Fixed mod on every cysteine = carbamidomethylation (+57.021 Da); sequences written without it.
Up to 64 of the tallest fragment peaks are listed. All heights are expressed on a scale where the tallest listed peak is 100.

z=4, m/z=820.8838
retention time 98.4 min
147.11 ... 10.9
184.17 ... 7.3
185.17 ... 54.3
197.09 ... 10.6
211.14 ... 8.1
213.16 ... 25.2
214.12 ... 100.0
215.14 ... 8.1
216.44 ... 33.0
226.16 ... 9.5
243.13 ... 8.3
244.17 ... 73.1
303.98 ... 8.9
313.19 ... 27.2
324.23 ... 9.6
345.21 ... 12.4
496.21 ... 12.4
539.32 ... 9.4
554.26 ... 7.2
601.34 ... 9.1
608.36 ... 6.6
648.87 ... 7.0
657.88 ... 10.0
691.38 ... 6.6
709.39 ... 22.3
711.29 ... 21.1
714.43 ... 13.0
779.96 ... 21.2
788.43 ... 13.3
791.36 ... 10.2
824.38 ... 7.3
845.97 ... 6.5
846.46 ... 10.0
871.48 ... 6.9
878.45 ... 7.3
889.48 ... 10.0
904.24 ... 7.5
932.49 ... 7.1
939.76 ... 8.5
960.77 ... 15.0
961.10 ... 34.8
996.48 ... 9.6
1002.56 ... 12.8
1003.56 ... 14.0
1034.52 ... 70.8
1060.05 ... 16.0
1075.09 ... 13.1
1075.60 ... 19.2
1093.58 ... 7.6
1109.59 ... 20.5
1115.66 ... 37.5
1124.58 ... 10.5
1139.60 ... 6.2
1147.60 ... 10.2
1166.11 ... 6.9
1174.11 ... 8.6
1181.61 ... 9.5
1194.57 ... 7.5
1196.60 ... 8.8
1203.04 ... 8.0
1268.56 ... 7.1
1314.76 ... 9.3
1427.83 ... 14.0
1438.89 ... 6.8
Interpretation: VISTPTFMWETDYHYHYIFDGIGNM(ox)VK, probability 45%; VISTPTFM(ox)WETDYHYHYIFDGIGNMVK, probability 10%; anything else, probability 45%
Same sequence; the site is what is uncertain.
Neutral mass: 3279.506 Da
Peaks accounted for, assuming the first:
a2 185.17
y23³⁺ iso1 961.10
b2 213.16
y23³⁺ 960.77
y1 147.11
y9 996.48

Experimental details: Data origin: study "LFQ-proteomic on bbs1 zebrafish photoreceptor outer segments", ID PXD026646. The sample under study is from Danio rerio. The protease here was trypsin. MS/MS on Q Exactive HF, fragmentation by HCD.